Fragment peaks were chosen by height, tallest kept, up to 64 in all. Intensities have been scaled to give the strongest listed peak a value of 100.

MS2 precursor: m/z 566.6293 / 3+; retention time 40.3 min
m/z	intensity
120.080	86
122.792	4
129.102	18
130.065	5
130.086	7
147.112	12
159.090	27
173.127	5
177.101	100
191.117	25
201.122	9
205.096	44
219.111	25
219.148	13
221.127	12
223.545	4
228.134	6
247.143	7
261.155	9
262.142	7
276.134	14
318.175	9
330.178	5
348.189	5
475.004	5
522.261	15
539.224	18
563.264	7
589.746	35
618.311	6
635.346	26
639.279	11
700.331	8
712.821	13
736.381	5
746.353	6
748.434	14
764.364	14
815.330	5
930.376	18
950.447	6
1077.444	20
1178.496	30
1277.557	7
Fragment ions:
- imm F, 120.080
- imm W, 159.090
- y5, 635.346
- b4^2, 219.111
- y1-H2O, 129.102
- y4, 522.261
- y6, 748.434
- b8, 764.364
- y1, 147.112
- y5^2, 318.175
- a2, 201.122
- y2, 261.155
- y1-NH3, 130.086
- b6-H2O, 618.311
- b8-H2O, 746.353
- b9, 950.447
Best hit: EVAHQAGAWLINFNK
Est. probability: 0.99
Competing matches: none close
Formula: C78H116N22O21
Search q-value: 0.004
Neutral mass: 1696.866 Da
Order not shown by the fragments: E1-H4, Q5-A8, N12-F13

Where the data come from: Digestion protease: trypsin. The instrument in this experiment was Orbitrap Exploris 480; ions were fragmented by HCD.